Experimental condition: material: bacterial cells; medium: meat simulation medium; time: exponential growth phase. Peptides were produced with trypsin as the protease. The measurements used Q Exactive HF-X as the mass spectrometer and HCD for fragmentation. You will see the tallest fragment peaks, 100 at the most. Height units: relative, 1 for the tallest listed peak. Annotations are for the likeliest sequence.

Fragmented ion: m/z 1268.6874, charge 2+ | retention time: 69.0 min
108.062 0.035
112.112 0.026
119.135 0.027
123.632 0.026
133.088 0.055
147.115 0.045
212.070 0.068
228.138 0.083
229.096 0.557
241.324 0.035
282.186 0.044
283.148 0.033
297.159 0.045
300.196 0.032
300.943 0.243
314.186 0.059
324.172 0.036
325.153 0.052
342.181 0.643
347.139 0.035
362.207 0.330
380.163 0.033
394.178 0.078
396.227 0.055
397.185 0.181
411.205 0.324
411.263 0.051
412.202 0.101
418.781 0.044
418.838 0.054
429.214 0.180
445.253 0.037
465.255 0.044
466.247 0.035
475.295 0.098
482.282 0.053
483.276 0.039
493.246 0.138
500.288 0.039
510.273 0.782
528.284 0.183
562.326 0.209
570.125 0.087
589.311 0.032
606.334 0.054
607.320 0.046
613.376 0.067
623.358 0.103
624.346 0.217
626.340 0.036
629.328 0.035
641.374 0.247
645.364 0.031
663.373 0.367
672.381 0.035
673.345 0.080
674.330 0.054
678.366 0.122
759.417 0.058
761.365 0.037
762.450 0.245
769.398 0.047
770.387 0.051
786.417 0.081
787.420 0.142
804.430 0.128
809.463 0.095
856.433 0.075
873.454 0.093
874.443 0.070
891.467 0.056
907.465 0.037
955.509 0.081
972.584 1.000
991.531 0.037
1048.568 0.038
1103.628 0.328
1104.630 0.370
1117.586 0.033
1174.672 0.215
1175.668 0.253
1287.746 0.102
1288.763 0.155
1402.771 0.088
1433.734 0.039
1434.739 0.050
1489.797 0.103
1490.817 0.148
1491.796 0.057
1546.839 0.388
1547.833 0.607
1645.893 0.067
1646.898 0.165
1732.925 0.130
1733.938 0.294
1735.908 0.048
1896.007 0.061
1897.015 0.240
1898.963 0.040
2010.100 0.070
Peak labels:
y1	147.115
b2-NH3	212.070
NI internal	228.138
b2	229.096
ISV-H2O internal	282.186
ISV internal	300.196
a3	314.186
b3-H2O	324.172
b3-NH3	325.153
b3	342.181
y3	362.207
b4-H2O	411.205
PIVT internal	411.263
b4	429.214
y4	475.295
a5	500.288
b5-H2O	510.273
b5	528.284
y5	562.326
a6	613.376
b6-H2O	623.358
b6-NH3	624.346
b6	641.374
y6-H2O	645.364
y6	663.373
y7	762.450
b7-H2O	786.417
b7-NH3	787.420
b7	804.430
b8-H2O	873.454
b8-NH3	874.443
b8	891.467
y9	972.584
y10	1103.628
y10 13C	1104.630
b11-NH3	1117.586
y11	1174.672
y11 13C	1175.668
y12	1287.746
y13	1402.771
b14	1433.734
b14 13C	1434.739
y14	1489.797
y15	1546.839
y15 13C	1547.833
y16	1645.893
y17	1732.925
y18	1896.007
Rank 1: NNISVIYSVGSDLAMPIVTSISQK
Confidence: 99%
Elemental formula: C111H186N28O37S; Theoretical neutral mass: 2535.3254 Da; Error: +13.7 ppm; Matched intensity: 71%; Bonds covered: 20 of 23; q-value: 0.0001; Protein match: Carbamoyl-phosphate synthase small subunit (CKN69_01940, A0A5F0MX12); Species: Carnobacterium divergens; Order not shown by the fragments: P16-I17, S22-Q23